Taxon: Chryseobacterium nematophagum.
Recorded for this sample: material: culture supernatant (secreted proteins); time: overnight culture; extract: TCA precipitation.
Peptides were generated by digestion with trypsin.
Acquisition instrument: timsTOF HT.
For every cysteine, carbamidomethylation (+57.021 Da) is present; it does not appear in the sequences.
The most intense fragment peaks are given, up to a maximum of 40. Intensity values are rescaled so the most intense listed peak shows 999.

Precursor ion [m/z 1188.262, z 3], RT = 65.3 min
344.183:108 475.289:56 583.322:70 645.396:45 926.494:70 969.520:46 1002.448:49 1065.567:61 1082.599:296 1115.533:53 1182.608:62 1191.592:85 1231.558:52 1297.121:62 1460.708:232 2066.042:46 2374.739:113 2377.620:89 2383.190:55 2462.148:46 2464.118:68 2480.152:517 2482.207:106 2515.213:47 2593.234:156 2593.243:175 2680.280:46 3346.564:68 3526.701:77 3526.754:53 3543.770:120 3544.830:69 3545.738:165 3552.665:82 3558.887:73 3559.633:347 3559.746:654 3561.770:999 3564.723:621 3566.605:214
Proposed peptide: LVANGWNTLLPINQYTESSPDNSSWEGLLGSAK as its M+1 isotope
Match confidence: uncertain, 60%
Next best: something else (uncertain, 40%)
Labelled peaks:
m/z 475.289: y5
m/z 645.396: y7
m/z 969.520: b9
m/z 1065.567: b10-NH3
m/z 1082.599: b10
m/z 1231.558: y23-H2O++
m/z 1297.121: y24++
m/z 1460.708: y14
m/z 2462.148: y23-H2O
m/z 2480.152: y23
m/z 2515.213: b23
m/z 2593.243: y24
m/z 3561.770: precursor